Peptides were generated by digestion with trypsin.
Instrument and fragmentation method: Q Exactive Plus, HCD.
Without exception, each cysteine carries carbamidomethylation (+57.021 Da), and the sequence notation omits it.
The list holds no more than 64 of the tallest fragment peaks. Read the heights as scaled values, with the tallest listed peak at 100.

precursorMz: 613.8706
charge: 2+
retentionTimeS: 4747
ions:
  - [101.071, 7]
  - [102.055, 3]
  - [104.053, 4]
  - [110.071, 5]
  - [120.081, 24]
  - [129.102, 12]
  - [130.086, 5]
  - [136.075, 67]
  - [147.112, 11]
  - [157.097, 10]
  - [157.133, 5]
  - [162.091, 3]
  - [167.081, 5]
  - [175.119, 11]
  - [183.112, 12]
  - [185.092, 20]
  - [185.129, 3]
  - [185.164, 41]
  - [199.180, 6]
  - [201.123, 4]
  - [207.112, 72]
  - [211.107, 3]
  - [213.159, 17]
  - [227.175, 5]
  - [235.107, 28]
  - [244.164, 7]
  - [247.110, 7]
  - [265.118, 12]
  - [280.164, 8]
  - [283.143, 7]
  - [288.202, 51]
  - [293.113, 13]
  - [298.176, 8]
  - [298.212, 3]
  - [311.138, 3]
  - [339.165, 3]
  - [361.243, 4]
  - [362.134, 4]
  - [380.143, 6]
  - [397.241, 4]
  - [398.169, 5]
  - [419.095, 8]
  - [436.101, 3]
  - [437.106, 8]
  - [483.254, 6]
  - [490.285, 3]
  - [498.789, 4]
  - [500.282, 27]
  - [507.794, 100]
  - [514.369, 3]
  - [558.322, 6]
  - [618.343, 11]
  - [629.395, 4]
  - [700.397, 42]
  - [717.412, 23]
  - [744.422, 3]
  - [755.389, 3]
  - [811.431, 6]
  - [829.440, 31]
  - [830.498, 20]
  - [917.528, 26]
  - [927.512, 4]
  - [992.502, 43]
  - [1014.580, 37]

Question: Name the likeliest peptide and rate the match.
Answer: VLPSIVQETLK
Posterior probability: 99%

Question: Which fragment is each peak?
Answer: 101.071 imm(Q), 102.055 imm(E), 129.102 y1-H2O, 130.086 y1-NH3, 147.112 y1, 185.164 a2, 213.159 b2, 280.164 internal LPS-H2O, 298.176 internal LPS, 361.243 y3, 397.241 b4, 490.285 y4, 498.789 y9-H2O²⁺, 507.794 y9²⁺, 618.343 y5, 717.412 y6, 830.498 y7, 917.528 y8, 1014.580 y9
Likely co-fragmented peptide: SFYESLPDLR, 2+, precursor 613.81. Ions: 175.119 y1, 235.107 b2, 288.202 y2, 398.169 b3, 500.282 y4, 700.397 y6, 829.440 y7, 992.502 y8